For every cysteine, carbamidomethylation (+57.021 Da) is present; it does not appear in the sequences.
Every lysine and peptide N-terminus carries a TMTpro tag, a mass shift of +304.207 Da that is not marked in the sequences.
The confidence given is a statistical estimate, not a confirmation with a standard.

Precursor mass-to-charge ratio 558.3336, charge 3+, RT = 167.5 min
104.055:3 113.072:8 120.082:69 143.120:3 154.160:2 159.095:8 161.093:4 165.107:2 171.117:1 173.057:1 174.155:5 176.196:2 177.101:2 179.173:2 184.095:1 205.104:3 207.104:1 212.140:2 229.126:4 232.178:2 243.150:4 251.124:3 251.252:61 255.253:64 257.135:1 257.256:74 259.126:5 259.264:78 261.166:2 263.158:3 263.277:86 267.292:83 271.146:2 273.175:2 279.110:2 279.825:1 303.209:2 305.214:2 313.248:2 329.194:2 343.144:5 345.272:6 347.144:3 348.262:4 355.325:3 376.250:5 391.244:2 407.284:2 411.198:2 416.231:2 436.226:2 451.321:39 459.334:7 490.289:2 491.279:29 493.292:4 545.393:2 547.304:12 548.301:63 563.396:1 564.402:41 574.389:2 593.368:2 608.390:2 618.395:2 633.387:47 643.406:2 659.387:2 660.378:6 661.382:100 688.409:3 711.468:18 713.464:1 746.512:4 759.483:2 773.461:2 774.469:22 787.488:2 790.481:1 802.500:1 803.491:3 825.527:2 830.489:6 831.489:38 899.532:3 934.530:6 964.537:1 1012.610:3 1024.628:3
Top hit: ADGLLGMFLK [0.99]
Modified residues: only the fixed ones
Formula: C65[13C]14H131N13[15N]4O19S
Error: -5.3 ppm
Matched intensity: 43%
Bonds covered: 9 of 9
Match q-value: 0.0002
Taxon: Cricetulus griseus
Measured neutral mass: 1671.979 Da
Order not fixed by the main ion series: none
Ions assigned:
661.382  b4+
120.082  F immonium
548.301  b3+
633.387  a4+
564.402  y2+
451.321  y1+
831.489  b6+
491.279  b2+
774.469  b5+
711.468  y3+
376.250  b1+
348.262  a1+
899.532  y5+
104.055  M immonium
1012.610  y6+
803.491  a6+
305.214  whole tag

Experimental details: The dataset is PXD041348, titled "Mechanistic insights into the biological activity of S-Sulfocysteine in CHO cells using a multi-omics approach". The sample comes from Cricetulus griseus. Conditions of this sample: run type: fraction series; strain: CHO-K1 GS; material: cells; extract: tryptic peptides, high pH reversed-phase fraction; fraction: fraction 4. Protein digestion was performed with trypsin. The instrument was timsTOF Pro.